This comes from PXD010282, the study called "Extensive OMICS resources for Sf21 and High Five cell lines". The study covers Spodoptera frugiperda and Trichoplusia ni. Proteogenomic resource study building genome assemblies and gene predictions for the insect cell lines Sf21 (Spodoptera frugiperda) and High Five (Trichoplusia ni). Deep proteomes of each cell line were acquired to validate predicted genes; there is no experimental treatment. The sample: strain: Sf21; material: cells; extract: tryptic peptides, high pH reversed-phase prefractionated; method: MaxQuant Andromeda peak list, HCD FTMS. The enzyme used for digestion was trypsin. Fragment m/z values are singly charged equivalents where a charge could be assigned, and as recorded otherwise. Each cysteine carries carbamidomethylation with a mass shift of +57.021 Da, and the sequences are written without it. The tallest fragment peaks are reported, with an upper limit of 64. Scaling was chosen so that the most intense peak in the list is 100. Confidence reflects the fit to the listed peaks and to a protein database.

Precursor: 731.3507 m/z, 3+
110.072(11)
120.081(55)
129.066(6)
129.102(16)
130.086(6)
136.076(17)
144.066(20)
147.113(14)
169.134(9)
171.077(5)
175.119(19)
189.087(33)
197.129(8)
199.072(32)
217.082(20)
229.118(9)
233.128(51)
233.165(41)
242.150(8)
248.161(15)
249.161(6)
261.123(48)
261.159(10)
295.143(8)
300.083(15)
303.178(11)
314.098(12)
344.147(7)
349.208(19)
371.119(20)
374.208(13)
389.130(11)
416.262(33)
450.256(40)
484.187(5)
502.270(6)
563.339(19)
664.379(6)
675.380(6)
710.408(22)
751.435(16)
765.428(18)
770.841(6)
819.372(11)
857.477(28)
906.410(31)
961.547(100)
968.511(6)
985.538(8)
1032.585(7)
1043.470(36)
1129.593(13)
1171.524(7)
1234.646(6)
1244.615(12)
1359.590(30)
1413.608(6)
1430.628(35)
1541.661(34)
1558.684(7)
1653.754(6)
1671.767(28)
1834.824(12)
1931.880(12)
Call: FLPYLQAGMQHSCQDIGAR (almost certain, 99%)
Monoisotopic mass: 2191.0303 Da
Mass error: -0.0 ppm
Matched intensity: 40%
Bond coverage: 13 of 18
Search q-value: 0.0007
Observed mass: 2191.030 Da
Ion assignments: 175.119 (y1); 303.178 (y3); 416.262 (y4); 819.372 (y7); 906.410 (y8); 1043.470 (y9); 1171.524 (y10); 1359.590 (y12); 1430.628 (y13); 1558.684 (y14); 1671.767 (y15); 1834.824 (y16); 1931.880 (y17); 261.159 (b2); 1413.608 (y13-NH3); 1541.661 (y14-NH3); 770.841 (y14-H2O++); 1653.754 (y15-H2O); 233.165 (a2); 242.150 (int IGA); 374.208 (int LPY); 110.072 (imm. H); 120.081 (imm. F); 136.076 (imm. Y)